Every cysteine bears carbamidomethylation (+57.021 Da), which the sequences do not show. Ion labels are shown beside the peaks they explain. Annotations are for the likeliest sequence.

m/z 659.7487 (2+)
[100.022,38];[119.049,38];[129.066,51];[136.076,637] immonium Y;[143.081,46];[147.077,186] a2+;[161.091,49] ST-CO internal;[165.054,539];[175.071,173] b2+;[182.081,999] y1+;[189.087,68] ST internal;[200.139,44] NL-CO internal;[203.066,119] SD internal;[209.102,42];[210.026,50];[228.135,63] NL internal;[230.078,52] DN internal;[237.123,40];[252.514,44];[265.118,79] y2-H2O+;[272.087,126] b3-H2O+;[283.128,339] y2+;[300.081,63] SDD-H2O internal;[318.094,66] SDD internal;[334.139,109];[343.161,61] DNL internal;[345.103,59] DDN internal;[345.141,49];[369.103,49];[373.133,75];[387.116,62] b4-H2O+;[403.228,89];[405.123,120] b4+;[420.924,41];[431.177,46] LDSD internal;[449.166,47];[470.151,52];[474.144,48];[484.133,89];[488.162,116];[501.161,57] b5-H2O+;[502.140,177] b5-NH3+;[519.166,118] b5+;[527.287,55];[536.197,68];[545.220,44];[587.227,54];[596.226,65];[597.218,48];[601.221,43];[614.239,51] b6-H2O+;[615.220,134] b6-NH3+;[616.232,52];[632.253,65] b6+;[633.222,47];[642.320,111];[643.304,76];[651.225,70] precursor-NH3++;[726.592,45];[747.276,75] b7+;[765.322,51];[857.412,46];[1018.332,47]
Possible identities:
1. SSDDNLDSDSTY (very high, 99%)
Precursor error: -1.2 ppm
Cleavages seen: 7 of 11
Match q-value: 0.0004
From protein: Disks large-associated protein 2 (DLGAP2, Q9P1A6)
Residues: 297-308
Organism: Homo sapiens
Neutral mass: 1317.483 Da
Residues the ladder does not order: S8-S10

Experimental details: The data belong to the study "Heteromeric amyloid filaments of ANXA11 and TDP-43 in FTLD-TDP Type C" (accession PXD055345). Sample source (organism): Homo sapiens. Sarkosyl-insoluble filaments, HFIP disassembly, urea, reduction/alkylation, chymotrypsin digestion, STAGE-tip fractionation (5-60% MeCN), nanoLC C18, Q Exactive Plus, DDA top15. The proteins had been digested by chymotrypsin. MS instrument: Q Exactive Plus | fragmentation: HCD.